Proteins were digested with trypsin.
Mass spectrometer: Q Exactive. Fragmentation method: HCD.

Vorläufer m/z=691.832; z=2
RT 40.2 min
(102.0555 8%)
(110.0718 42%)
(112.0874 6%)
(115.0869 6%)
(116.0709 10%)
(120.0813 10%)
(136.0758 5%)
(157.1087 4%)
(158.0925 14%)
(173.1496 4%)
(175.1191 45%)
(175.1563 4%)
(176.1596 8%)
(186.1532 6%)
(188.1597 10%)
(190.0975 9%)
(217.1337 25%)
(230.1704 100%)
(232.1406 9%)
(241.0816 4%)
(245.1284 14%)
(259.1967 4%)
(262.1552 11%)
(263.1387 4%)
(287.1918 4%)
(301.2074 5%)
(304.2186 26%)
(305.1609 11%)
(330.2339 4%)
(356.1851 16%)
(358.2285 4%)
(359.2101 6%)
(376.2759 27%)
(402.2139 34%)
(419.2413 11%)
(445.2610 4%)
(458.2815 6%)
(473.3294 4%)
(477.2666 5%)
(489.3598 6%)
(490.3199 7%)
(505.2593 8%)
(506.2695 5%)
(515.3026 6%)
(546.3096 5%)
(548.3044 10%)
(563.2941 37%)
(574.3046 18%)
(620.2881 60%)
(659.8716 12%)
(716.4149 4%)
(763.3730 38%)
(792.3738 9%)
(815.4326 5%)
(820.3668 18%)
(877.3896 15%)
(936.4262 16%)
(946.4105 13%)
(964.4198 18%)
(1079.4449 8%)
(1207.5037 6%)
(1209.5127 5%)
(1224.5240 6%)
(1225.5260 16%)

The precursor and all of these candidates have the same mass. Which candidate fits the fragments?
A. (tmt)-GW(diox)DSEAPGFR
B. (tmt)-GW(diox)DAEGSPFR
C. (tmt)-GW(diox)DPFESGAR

B; (tmt)-GW(diox)DAEGSPFR.

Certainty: very likely
Marked peaks:
* 175.1191 = y(1) +R
* 419.2413 = y(3) +PF
* 506.2695 = y(4) +S
* 563.2941 = y(5) +G
* 763.3730 = y(7) +AE
* 287.1918 = b(1) +(tmt)-G
* 505.2593 = b(2) +W(diox)
* 620.2881 = b(3) +D
* 820.3668 = b(5) +AE
* 877.3896 = b(6) +G
* 964.4198 = b(7) +S
* 157.1087 = y(1)-H2O
* 158.0925 = y(1)-NH3
* 305.1609 = y(2)-NH3
* 402.2139 = y(3)-NH3
* 1079.4449 = y(9)-NH3
* 946.4105 = b(7)-H2O
* 259.1967 = a(1)
* 477.2666 = a(2)
* 792.3738 = a(5)
* 936.4262 = a(7)
* 217.1337 = int(PF-CO)
* 245.1284 = int(PF)
* 102.0555 = imm(E)
* 112.0874 = imm(R-NH3)
* 120.0813 = imm(F)
* 230.1704 = cleaved tag